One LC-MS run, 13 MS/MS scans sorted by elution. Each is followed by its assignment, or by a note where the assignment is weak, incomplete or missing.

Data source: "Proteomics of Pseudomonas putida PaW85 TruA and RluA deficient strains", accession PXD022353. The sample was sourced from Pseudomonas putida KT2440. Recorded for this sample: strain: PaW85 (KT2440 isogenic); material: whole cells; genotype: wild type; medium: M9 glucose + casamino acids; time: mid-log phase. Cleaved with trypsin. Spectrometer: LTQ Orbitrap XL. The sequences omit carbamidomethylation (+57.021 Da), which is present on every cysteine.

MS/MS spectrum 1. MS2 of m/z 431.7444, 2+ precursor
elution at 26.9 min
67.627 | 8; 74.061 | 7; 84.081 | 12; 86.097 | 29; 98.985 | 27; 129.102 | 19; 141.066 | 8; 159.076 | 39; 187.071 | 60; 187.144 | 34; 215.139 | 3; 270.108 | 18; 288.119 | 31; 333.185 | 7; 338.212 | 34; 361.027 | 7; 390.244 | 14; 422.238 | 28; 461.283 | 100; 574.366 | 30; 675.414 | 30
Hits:
  GETIASRK selected as M+1 (98%)
Marked peaks: 390.244 y3 | 461.283 y4 | 574.366 y5 | 675.414 y6 | 338.212 y6++ | 187.071 b2 | 288.119 b3 | 129.102 y1-H2O | 270.108 b3-H2O | 159.076 a2 | 422.238 prec-H2O++ | 187.144 TI-CO internal | 215.139 TI internal | 74.061 imm(T) | 84.081 imm(K-NH3) | 86.097 imm(L/I)

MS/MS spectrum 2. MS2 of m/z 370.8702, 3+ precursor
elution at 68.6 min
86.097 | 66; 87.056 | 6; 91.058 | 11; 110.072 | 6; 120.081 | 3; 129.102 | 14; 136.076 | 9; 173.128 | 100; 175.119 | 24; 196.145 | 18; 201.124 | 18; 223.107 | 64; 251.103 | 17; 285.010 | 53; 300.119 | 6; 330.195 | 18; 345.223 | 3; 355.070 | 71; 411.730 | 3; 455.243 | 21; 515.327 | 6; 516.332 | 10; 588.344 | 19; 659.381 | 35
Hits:
  SISYAGLKDR selected as M+1 (80%)
  TVSYAGLKDR selected as M+1 (15%)
More than one sequence is compatible with the scan.
Marked peaks (first sequence): 175.119 y1 | 588.344 y5 | 659.381 y6 | 330.195 y6++ | 411.730 y7++ | 455.243 y8++ | 201.124 b2 | 173.128 a2 | 223.107 SY-CO internal | 251.103 SY internal | 86.097 imm(L/I) | 136.076 imm(Y)

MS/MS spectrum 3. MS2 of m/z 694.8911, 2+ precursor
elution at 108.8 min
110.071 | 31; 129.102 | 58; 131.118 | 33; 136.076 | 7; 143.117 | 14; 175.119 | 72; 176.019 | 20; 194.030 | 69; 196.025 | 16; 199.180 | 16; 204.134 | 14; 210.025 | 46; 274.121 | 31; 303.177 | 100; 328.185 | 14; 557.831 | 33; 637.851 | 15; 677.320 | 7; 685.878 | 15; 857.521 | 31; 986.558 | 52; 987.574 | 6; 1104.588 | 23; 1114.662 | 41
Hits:
  LCKETLQQLVR selected as M+1 (99%)
Marked peaks: 175.119 y1 | 857.521 y7 | 986.558 y8 | 1114.662 y9 | 557.831 y9++ | 637.851 y10++ | 274.121 b2 | 685.878 prec-NH3++

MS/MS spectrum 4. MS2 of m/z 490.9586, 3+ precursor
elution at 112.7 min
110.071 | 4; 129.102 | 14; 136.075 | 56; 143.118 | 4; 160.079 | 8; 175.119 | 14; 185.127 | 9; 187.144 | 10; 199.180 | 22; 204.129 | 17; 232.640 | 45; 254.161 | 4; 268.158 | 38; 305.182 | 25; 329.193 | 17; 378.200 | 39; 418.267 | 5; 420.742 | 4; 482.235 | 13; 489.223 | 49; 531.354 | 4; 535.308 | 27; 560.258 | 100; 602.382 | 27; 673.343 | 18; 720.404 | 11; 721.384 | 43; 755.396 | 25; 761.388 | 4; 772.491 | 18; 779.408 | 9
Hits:
  RLHGAYGLALISAK selected as M+1 (99%)
Marked peaks: 305.182 y3 | 418.267 y4 | 531.354 y5 | 602.382 y6 | 772.491 y8 | 204.129 b3++ | 232.640 b4++ | 535.308 b5 | 268.158 b5++ | 755.396 b7 | 378.200 b7++ | 129.102 y1-H2O | 185.127 LA internal | 110.071 imm(H) | 136.075 imm(Y)

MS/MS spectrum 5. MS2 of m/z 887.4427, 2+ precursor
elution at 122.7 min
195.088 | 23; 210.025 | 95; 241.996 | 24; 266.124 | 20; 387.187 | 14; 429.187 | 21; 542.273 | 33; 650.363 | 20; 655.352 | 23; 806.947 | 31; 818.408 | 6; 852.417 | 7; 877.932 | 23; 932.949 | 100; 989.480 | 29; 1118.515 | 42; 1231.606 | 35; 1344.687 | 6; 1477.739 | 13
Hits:
  HGAYLIEHSDLAGFSR selected as M+1 (99%)
Marked peaks: 650.363 y6 | 852.417 y8 | 989.480 y9 | 1118.515 y10 | 1231.606 y11 | 1344.687 y12 | 818.408 y15++ | 195.088 b2 | 266.124 b3 | 429.187 b4 | 542.273 b5 | 655.352 b6 | 877.932 prec-H2O++ | 387.187 SDLA internal

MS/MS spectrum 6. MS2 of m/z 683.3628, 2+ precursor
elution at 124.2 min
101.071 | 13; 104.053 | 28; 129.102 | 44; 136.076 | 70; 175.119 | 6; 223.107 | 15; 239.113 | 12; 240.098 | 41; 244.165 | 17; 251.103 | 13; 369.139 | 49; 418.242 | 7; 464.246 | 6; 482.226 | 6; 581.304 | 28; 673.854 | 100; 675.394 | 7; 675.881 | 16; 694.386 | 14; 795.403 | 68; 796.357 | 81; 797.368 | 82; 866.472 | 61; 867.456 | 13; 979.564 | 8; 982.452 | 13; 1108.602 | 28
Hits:
  QQELATLYGVSR selected as M+1 (99%)
Marked peaks: 175.119 y1 | 418.242 y4 | 581.304 y5 | 694.386 y6 | 866.472 y8 | 979.564 y9 | 1108.602 y10 | 239.113 b2-H2O | 240.098 b2-NH3 | 369.139 b3-NH3 | 482.226 b4-NH3 | 101.071 a1 | 673.854 prec-H2O++ | 136.076 imm(Y)

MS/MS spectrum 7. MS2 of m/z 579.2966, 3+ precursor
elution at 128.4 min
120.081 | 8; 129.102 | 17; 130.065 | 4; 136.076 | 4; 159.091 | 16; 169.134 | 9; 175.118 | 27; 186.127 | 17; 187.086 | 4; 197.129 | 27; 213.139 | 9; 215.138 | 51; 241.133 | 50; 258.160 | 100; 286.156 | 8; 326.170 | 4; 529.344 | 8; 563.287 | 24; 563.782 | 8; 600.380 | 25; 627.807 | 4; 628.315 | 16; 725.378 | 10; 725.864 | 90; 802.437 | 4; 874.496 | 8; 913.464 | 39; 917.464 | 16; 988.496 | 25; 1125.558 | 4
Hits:
  WVPVEHADSN[+0.9840]AGLLAR (95%)
Marked peaks: 175.118 y1 | 529.344 y5 | 600.380 y6 | 802.437 y8 | 917.464 y9 | 988.496 y10 | 1125.558 y11 | 563.287 y11++ | 627.807 y12++ | 725.864 y14++ | 286.156 b2 | 258.160 a2 | 169.134 VP-CO internal | 197.129 VP internal | 326.170 PVE internal | 159.091 imm(W)

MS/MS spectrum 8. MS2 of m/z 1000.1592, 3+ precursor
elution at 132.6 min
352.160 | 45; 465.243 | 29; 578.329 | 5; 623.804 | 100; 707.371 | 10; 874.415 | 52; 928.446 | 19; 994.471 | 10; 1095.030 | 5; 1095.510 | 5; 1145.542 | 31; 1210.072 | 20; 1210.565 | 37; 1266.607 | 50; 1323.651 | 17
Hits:
  VDHLLETGANDVMVVKPCAGSLDDRER selected as M+2 (60%)
Marked peaks: 1095.030 y20++ | 1145.542 y21++ | 1210.072 y22++ | 1266.607 y23++ | 352.160 b3 | 465.243 b4 | 578.329 b5 | 707.371 b6 | 623.804 b12-H2O++ | 1210.565 y22++ iso1

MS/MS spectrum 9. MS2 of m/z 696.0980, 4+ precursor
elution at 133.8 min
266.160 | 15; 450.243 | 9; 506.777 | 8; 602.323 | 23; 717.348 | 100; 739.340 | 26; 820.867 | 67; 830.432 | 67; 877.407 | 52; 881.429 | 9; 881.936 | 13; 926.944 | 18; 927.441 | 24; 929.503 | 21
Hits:
  HKPEYTPHVDTGDYIVVIN[+0.9840]AEQVR (90%)
Marked peaks: 602.323 y5 | 717.348 y6 | 830.432 y7 | 929.503 y8 | 266.160 b2 | 739.340 b13++ | 820.867 b14++ | 877.407 b15++ | 926.944 b16++ | 927.441 b16++ iso1

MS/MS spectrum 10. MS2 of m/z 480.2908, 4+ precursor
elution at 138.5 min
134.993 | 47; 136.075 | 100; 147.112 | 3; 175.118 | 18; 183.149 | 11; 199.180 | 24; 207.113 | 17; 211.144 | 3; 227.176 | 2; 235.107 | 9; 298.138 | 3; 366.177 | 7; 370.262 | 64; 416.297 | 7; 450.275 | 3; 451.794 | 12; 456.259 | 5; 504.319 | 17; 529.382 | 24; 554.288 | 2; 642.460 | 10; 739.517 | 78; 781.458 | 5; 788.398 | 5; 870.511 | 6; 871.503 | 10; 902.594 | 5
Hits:
  IIKPAEGAYAYPLLIKR selected as M+2 (90%)
Marked peaks: 175.118 y1 | 416.297 y3 | 529.382 y4 | 642.460 y5 | 739.517 y6 | 370.262 y6++ | 902.594 y7 | 451.794 y7++ | 227.176 b2 | 871.503 b16++ | 199.180 a2 | 183.149 PL-CO internal | 207.113 AY-CO internal | 211.144 PL internal | 235.107 AY internal | 298.138 PAE internal | 136.075 imm(Y)

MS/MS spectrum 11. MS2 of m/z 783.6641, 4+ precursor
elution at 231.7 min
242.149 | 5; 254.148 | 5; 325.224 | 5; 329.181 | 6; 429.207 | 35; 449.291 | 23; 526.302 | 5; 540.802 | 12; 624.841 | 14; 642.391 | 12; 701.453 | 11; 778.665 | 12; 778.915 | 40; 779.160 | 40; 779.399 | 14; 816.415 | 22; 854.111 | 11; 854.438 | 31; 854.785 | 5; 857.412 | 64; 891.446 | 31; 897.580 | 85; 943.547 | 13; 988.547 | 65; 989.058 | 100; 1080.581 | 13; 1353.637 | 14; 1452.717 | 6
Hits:
  QSLLQLCQALEAHFIEPAHGLMLEKPR selected as M+2 (85%)
Marked peaks: 642.391 y5 | 943.547 y8 | 540.802 y9++ | 624.841 y11++ | 816.415 y21+++ | 854.111 y22+++ | 329.181 b3 | 778.665 prec-H2O++++ | 778.915 prec-NH3++++ | 779.160 prec-NH3++++ iso1 | 854.438 y22+++ iso1

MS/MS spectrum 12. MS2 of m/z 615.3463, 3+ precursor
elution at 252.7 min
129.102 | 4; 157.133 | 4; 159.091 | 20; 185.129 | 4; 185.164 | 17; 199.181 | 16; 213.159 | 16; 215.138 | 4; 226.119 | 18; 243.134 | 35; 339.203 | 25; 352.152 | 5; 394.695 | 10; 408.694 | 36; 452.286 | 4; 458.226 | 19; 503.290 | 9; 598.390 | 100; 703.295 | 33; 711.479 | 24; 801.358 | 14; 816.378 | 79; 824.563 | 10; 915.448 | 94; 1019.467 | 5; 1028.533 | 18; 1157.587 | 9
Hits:
  IGLSDDAEFALLPQLLK selected as M+1 (90%)
Marked peaks: 598.390 y5 | 711.479 y6 | 824.563 y7 | 801.358 b8 | 1019.467 b10 | 129.102 y1-H2O | 339.203 LPQ internal | 452.286 LLPQ internal

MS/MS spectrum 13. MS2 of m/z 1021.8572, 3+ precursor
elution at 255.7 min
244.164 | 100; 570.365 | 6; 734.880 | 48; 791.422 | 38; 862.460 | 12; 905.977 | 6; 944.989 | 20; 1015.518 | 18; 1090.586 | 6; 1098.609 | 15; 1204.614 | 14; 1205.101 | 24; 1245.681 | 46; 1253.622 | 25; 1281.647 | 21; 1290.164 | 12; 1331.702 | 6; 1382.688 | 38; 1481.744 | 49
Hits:
  IEELGIHTNPNLHLVEYDLTDLSASIR selected as M+1 (65%)
Marked peaks: 862.460 y8 | 1090.586 y10 | 1253.622 y11 | 1382.688 y12 | 1481.744 y13 | 1204.614 y21++ | 1331.702 b12 | 734.880 b13++ | 791.422 b14++ | 1015.518 prec-H2O+++